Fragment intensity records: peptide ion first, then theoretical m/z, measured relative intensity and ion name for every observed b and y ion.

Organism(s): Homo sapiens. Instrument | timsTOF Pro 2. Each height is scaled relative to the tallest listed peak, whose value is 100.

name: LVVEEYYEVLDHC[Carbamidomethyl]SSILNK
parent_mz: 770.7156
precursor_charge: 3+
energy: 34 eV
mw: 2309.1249
mass: [1049.4935,999.9593,935.4380,870.9167,570.3134,1099.0277,261.1557,912.4114,643.3321,968.9535,593.7979,537.2559,312.2282,374.2398,707.8534,487.3239,479.7424,213.1598,825.3795,1124.5510,1285.6569,441.2708,1577.7628,733.3767,789.3851,958.4775,1025.4827,1073.5044,821.4186,1025.4955,574.3559,661.3879,1186.5885,1414.6995]
height: [100,76,67,26,20,19,18,17,16,16,16,13,13,13,11,11,11,11,10,10,10,9,9,8,8,8,7,7,7,6,6,6,4,3]
label: ["y17++","y16++","y15++","y14++","b5","y18++","y2","b15++","y11++","b16++","y10++","y9++","b3","y3","y12++","y4","y8++","b2","b13++","b9","y11","b4","y13","b6","y13++","y8","b8","y9","y7","b17++","y5","y6","y10","y12"]

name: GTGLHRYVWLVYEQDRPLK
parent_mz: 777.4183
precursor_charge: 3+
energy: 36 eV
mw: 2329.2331
mass: [592.3222,641.8564,885.4789,1048.5422,442.7405,535.7802,756.4363,723.3881,393.2063,524.7747,1070.5530,513.3508,909.4521,987.5027,574.3090,443.2431,787.9094,1001.5365,1147.6106,723.8906,630.8510,1282.7054,1086.5892,628.3777,357.2496,622.3420,933.0071,773.4248,260.1969,1092.5710,466.2408,884.4737,378.7218,1260.6947,1058.0785,785.4053,1183.6371,1574.8114,1446.7739,1036.0291,851.9387]
height: [100,72,57,48,38,33,31,30,29,29,25,22,22,21,20,19,19,19,18,18,14,14,11,11,11,10,10,9,9,9,9,8,8,8,8,6,5,4,3,2,1]
label: ["b10++","b11++","y7","y8","b8++","b9++","y6","b12++","b7++","y8++","b9","y4","b15++","b16++","y9++","y7++","b13++","y15++","y9","y11++","y10++","b11","y17++","y5","y3","b6","y14++","y12++","y2","b18++","b5","b8","y6++","y10","y16++","b7","b10","b13","y11","b17++","b14++"]

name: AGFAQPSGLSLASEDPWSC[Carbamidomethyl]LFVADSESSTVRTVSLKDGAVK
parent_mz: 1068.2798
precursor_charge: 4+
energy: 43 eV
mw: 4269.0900
mass: [975.5106,475.2299,659.3148,1278.6523,347.1714,1477.7318,939.9920,1025.0448,1235.1364,829.4203,1098.5790,1029.5364,572.2827,1100.5735,1187.6055,1420.2184,1155.1210,1542.2532,1431.6750]
height: [100,72,60,58,51,50,48,43,43,39,36,36,34,31,30,30,29,20,16]
label: ["y19++","b5","b7","y24++","b4","y27++","y18++","y20++","y23++","b9","y21++","b11","b6","b12","b13","y26++","y22++","y28++","b15"]

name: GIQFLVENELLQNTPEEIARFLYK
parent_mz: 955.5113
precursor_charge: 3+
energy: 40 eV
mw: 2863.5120
mass: [683.8719,1039.5494,299.1714,1030.5204,787.4349,1221.6368,633.3481,918.0067,658.3923,804.9227,1210.1470,1104.0708,559.3239,861.4647,901.4778,1283.6813,1143.6045,1153.6050,446.2398,982.5280,1256.6885]
height: [100,95,86,83,82,82,80,79,75,74,70,64,62,61,59,57,55,54,52,52,23]
label: ["y11++","y17++","b3","b9","b7","b21++","y10++","y15++","b6","y13++","y20++","y18++","b5","y14++","b8","y21++","b10","y19++","b4","y16++","b11"]

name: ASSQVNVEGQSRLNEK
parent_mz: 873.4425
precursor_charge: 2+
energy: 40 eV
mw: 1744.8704
mass: [374.1670,473.2354,276.1554,1273.6495,874.4741,931.4955,1060.5382,1356.6866,815.3893,686.3468,1243.6025]
height: [100,80,79,78,68,67,61,51,48,39,21]
label: ["b4","b5","y2","y11","y7","y8","y9","b13","b8","b7","b12"]

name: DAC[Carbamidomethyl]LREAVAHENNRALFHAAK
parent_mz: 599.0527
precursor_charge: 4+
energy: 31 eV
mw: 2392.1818
mass: [789.4184,571.3149,704.3657,458.2213,626.7906,616.2872,218.1499,426.2459,816.3669,635.8362,915.4353,373.1685,562.2693,408.6871,745.3298,1053.0083,739.8842,854.4026,984.4789,986.4724,824.9370,347.1020,686.3984,910.9446,1270.6650,757.4355,573.3143,289.1870]
height: [100,71,67,63,59,57,54,53,50,47,47,47,45,44,44,43,41,38,33,32,29,27,27,24,21,14,10,10]
label: ["y14++","y10++","y12++","b8++","b11++","b5","y2","y4","b7","y11++","b8","b6++","b10++","b7++","b6","b18++","y13++","b15++","b17++","b9","y15++","b3","y6","b16++","y11","y7","y5","y3"]